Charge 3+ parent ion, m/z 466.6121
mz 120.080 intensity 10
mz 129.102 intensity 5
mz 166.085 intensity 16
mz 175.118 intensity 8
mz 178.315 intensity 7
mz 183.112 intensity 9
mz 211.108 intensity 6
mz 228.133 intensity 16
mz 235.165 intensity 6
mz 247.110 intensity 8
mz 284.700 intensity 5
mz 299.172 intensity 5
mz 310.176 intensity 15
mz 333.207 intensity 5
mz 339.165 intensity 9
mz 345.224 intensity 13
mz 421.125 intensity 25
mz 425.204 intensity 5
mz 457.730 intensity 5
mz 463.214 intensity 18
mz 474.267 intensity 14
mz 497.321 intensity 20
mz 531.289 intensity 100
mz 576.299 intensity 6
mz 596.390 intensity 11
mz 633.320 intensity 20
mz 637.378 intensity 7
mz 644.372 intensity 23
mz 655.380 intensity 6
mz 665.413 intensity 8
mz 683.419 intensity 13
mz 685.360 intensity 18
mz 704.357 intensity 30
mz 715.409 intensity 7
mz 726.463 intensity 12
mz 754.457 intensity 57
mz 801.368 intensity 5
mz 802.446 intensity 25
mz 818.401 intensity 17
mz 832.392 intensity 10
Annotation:
175.118,y1
345.224,y3
474.267,y4
531.289,y5
644.372,y6
715.409,y7
802.446,y8
497.321,b4
596.390,b5
683.419,b6
754.457,b7
120.080,b2-17^2+
665.413,b6-18
333.207,b6-18^2+
726.463,a7
Proposed sequence: VRQLVSAIGEAVR - 99%
Modified residues: none | Molecular formula: C60H108N20O18 | Theoretical neutral mass: 1396.8150 Da | Precursor error: -0.4 ppm | Matched intensity: 54% | Cleavages seen: 8 of 12 | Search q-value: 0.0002 | Residues whose order the peaks leave open: V1-L4, A11-V12

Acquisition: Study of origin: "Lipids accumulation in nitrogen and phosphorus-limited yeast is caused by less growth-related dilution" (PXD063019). The study's record names Yarrowia lipolytica and Rhodotorula toruloides. The sample: strain: IFO0880; material: cells; method: label-free data-dependent acquisition, Orbitrap Fusion Lumos. Digestion: trypsin. Fragmentation mode: HCD.